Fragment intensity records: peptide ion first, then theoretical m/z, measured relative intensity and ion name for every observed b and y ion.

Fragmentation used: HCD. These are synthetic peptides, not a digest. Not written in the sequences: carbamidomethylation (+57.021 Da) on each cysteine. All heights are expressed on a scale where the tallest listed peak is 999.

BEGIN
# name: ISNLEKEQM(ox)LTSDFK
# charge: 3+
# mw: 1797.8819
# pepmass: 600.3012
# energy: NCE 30
M/Z Height ion
147.113 169 y1+
201.123 282 b2+
294.181 592 y2+
315.166 155 b3+
409.208 61 y3+
428.250 13 b4+
471.748 17 b8++
496.240 174 y4+
597.288 239 y5+
621.805 134 y10++
686.327 215 y11++
710.372 141 y6+
742.869 222 y12++
799.890 490 y13++
843.406 999 y14++
857.407 77 y7+
985.466 86 y8+
1089.525 18 b9+
1114.509 143 y9+
1242.604 96 y10+
1371.646 51 y11+
END

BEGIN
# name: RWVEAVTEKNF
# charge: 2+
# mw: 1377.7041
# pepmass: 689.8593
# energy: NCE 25
M/Z Height ion
166.086 54 y1+
280.129 310 y2+
343.188 16 b2+
408.224 260 y3+
421.730 30 b7++
442.256 57 b3+
486.251 17 b8++
537.267 72 y4+
550.298 145 b9++
571.299 127 b4+
607.320 957 b10++
638.314 140 y5+
642.336 163 b5+
737.383 27 y6+
741.404 611 b6+
808.420 44 y7+
842.452 390 b7+
937.463 23 y8+
971.495 999 b8+
1099.589 621 b9+
1222.610 23 y10+
END

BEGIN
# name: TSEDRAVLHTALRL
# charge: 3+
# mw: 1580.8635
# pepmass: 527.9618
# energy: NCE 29
M/Z Height ion
132.102 36 y1+
189.087 86 b2+
330.651 46 b6++
355.719 407 y6++
380.185 77 b7++
401.287 65 y3+
412.261 69 y7++
433.157 14 b4+
436.727 32 b8++
461.795 15 y8++
472.324 310 y4+
505.257 321 b9++
555.781 138 b10++
573.372 999 y5+
575.364 83 y10++
589.258 13 b5+
591.299 29 b11++
632.878 61 y11++
660.295 86 b6+
697.399 225 y12++
710.431 278 y6+
740.915 224 y13++
759.363 277 b7+
823.515 51 y7+
872.447 656 b8+
1009.506 14 b9+
END

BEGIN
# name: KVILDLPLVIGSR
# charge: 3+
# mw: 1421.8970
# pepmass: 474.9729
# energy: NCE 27
M/Z Height ion
175.119 43 y1+
216.632 104 y4++
228.171 8 b2+
262.151 39 y2+
266.166 45 y5++
285.186 6 b5++
319.172 709 y3+
322.708 1 y6++
341.255 30 b3+
341.729 32 b6++
371.235 392 y7++
390.255 203 b7++
427.777 12 y8++
432.257 999 y4+
446.797 18 b8++
454.339 36 b4+
496.331 14 b9++
531.325 749 y5+
552.873 1 b10++
569.366 232 b5+
644.409 218 y6+
682.450 694 b6+
741.462 143 y7+
779.503 30 b7+
854.546 2 y8+
892.587 292 b8+
969.573 4 y9+
991.655 111 b9+
1082.657 3 y10+
END

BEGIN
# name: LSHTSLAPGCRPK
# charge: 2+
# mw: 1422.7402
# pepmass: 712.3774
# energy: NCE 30
M/Z Height ion
320.177 128 b6++
338.182 210 b3+
439.230 209 b4+
526.262 124 b5+
543.790 70 y10++
612.319 557 y11++
639.346 170 b6+
655.835 162 y12++
710.383 259 b7+
714.372 999 y6+
785.409 459 y7+
898.493 245 y8+
985.525 452 y9+
1086.572 548 y10+
END

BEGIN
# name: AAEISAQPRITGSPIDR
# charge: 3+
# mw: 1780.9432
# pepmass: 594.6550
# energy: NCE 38
M/Z Height ion
143.081 443 b2+
175.119 440 y1+
250.645 9 y4++
272.124 232 b3+
290.146 24 y2+
385.208 7 b4+
403.230 5 y3+
500.283 61 y4+
507.788 9 y9++
556.315 286 y10++
587.315 16 y5+
620.344 95 y11++
644.336 67 y6+
655.862 230 y12++
690.367 38 b14++
699.378 999 y13++
745.384 106 y7+
746.910 31 b15++
755.920 545 y14++
820.442 320 y15++
855.960 55 y16++
858.468 74 y8+
END

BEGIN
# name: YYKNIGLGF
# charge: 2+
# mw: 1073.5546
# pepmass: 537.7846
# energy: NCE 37
M/Z Height ion
166.086 999 y1+
223.108 745 y2+
327.134 41 b2+
336.192 35 y3+
370.192 12 b6++
393.213 25 y4+
455.229 26 b3+
506.297 29 y5+
569.272 104 b4+
620.340 23 y6+
682.356 73 b5+
739.377 155 b6+
748.435 229 y7+
852.461 51 b7+
909.483 25 b8+
911.499 65 y8+
END

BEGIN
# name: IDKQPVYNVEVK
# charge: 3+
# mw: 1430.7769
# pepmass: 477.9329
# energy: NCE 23
M/Z Height ion
147.113 59 y1+
229.118 129 b2+
237.650 8 y4++
246.181 114 y2+
291.666 122 b5++
294.671 27 y5++
341.200 258 b6++
357.213 61 b3+
375.224 98 y3+
376.203 153 y6++
422.732 64 b7++
474.292 152 y4+
479.753 40 b8++
485.272 126 b4+
529.287 53 b9++
538.293 8 y9++
582.325 118 b5+
588.335 338 y5+
593.809 29 b10++
602.340 305 y10++
659.854 879 y11++
681.393 152 b6+
751.398 999 y6+
844.456 27 b7+
850.467 31 y7+
947.520 195 y8+
958.499 21 b8+
1057.568 7 b9+
1075.578 33 y9+
END

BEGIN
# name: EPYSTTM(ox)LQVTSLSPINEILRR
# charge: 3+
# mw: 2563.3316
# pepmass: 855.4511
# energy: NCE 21
M/Z Height ion
175.119 25 y1+
227.103 24 b2+
477.198 39 b4+
505.809 181 y8++
549.325 278 y9++
605.867 58 y10++
649.383 163 y11++
699.907 489 y12++
749.441 369 y13++
813.470 579 y14++
870.012 543 y15++
943.530 545 y16++
994.054 999 y17++
1044.578 453 y18++
1088.094 454 y19++
1169.625 202 y20++
END

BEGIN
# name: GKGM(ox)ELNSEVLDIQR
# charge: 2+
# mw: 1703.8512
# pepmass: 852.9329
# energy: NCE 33
M/Z Height ion
175.119 698 y1+
186.124 271 b2+
243.145 35 b3+
303.178 216 y2+
390.181 110 b4+
416.262 740 y3+
519.223 34 b5+
531.289 263 y4+
632.307 139 b6+
644.373 350 y5+
743.441 325 y6+
746.350 43 b7+
872.484 300 y7+
959.516 637 y8+
962.425 36 b9+
1073.559 999 y9+
1174.577 35 b11+
1186.643 413 y10+
1315.685 314 y11+
1519.742 58 y13+
END